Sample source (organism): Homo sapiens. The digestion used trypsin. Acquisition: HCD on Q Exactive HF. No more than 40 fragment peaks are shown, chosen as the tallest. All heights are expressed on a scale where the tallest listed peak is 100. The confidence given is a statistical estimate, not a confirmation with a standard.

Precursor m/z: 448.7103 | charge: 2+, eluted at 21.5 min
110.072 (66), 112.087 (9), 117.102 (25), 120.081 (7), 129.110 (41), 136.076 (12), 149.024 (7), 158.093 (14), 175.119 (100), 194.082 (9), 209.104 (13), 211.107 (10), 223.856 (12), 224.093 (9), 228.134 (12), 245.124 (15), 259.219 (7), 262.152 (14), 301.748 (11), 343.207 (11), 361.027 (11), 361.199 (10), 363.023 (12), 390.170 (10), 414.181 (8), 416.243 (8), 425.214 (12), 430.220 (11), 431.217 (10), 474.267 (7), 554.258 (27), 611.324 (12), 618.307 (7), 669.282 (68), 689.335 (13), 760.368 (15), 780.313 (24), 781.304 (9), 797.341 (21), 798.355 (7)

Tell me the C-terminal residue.
R = arginine.

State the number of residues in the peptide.
Residue count: 7.

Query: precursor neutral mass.
The m/z less the proton mass (1.00728), all multiplied by 2, is 895.406 Da.

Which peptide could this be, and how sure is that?
VQDEYSR
P(correct): 0.99

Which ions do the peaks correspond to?
y1 = 175.119 | y5 = 669.282 | y4 = 554.258 | y6-NH3 = 780.313 | y6 = 797.341 | y2-NH3 = 245.124 | y2 = 262.152 | y1-NH3 = 158.093 | b2 = 228.134 | y3 = 425.214 | immonium Y = 136.076 | y6-H2O^2+ = 390.170 | b2-NH3 = 211.107 | immonium R-NH3 = 112.087